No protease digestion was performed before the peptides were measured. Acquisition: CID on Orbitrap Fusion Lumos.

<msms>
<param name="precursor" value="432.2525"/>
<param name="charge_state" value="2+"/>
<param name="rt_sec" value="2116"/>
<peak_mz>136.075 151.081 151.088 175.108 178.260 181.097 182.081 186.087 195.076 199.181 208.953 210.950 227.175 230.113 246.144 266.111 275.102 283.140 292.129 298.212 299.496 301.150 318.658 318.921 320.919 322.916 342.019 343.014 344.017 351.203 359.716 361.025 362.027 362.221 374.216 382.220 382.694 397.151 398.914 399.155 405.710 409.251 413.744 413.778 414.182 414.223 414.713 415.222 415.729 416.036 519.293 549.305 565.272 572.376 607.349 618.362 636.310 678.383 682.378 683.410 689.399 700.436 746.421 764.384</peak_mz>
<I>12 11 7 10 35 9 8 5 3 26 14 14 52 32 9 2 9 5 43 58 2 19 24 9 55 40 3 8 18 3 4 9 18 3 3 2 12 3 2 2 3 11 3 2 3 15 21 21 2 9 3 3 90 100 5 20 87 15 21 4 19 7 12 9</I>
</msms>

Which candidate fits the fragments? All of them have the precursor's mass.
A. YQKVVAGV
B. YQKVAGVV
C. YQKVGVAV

A fits best. Ion matches (b and y): 9 for A, 5 for B and 5 for C.

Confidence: almost certain, 99%
Peaks accounted for:
imm(Y): 136.075
y2: 175.108
y3: 246.144
b2-NH3: 275.102
b2: 292.129
b4: 519.293
y6: 572.376
b5: 618.362
y7-NH3: 683.410
b6: 689.399
y7: 700.436
b7: 746.421